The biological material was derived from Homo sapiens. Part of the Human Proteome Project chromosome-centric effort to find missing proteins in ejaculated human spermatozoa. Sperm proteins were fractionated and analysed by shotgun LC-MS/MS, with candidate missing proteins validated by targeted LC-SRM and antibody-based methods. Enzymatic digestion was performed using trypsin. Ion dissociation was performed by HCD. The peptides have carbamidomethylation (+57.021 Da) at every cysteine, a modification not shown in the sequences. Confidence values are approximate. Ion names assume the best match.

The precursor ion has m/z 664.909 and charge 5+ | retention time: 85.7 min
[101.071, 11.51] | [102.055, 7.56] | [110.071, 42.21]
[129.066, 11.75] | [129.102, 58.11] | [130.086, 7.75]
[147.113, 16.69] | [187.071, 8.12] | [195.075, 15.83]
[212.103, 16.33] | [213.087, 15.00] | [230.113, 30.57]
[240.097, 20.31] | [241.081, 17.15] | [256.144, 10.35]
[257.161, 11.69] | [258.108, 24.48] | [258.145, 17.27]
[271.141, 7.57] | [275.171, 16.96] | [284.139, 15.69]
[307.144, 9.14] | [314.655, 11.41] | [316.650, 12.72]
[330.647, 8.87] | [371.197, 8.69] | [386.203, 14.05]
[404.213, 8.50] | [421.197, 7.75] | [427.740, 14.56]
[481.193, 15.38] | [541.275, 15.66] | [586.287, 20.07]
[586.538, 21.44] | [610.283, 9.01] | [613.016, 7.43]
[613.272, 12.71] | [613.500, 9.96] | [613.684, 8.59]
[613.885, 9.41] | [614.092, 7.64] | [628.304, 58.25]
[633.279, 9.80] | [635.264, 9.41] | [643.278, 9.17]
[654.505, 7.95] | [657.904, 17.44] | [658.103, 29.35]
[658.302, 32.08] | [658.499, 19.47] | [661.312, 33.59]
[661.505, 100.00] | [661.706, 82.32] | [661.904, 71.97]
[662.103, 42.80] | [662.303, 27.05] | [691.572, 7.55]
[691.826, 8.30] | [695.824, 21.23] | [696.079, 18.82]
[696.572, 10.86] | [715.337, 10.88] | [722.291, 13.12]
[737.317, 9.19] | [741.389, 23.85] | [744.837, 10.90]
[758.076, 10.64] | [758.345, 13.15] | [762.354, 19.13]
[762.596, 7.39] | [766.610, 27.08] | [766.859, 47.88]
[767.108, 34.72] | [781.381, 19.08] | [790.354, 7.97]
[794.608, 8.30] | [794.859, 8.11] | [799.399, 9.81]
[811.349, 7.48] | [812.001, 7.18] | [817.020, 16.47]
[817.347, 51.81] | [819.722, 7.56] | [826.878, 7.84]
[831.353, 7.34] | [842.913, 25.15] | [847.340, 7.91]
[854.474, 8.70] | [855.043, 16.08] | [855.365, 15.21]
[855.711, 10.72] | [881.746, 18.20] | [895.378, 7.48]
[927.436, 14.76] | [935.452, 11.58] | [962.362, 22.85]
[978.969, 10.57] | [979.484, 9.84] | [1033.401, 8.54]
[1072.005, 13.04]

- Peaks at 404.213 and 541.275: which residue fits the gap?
  The difference is 137.062, which corresponds to histidine (H), residue mass 137.059.

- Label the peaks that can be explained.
  m/z 147.113: y1 +K
m/z 275.171: y2 +Q
m/z 404.213: y3 +E
m/z 541.275: y4 +H
m/z 271.141: y4++
m/z 628.304: y5 +S
m/z 314.655: y5++
m/z 741.389: y6 +L
m/z 371.197: y6++
m/z 854.474: y7 +L
m/z 427.740: y7++
m/z 799.399: y13++
m/z 842.913: y14++ +S
m/z 935.452: y16++ +GQ
m/z 978.969: y17++ +S
m/z 1072.005: y19++ +GE
m/z 781.381: y21+++ +AK
m/z 819.722: y22+++ +N[Deamidated]
m/z 881.746: y24+++ +GE
m/z 258.108: b2 +QE
m/z 129.102: y1-H2O
m/z 130.086: y1-NH3
m/z 257.161: y2-H2O
m/z 258.145: y2-NH3
m/z 386.203: y3-H2O
m/z 240.097: b2-H2O
m/z 241.081: b2-NH3
m/z 330.647: b5-H2O++
m/z 847.340: b7-NH3
m/z 962.362: b8-NH3
m/z 481.193: b8-H2O++
m/z 1033.401: b9-NH3
m/z 101.071: a1
m/z 230.113: a2
m/z 661.312: p-H2O^5
m/z 661.505: p-NH3^5
m/z 421.197: internal PWH
m/z 722.291: internal PWHGEN[Deamidated]
m/z 102.055: Imm-E
m/z 110.071: Imm-H
m/z 661.706: p-NH3^5 13C
m/z 661.904: p-NH3^5 13C2
m/z 662.103: p-NH3^5 13C3

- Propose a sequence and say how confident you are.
  QEPWHGEN[Deamidated]AKGESGQSTNREQDLLSHEQK
Confidence: near certain
Other candidates: none in contention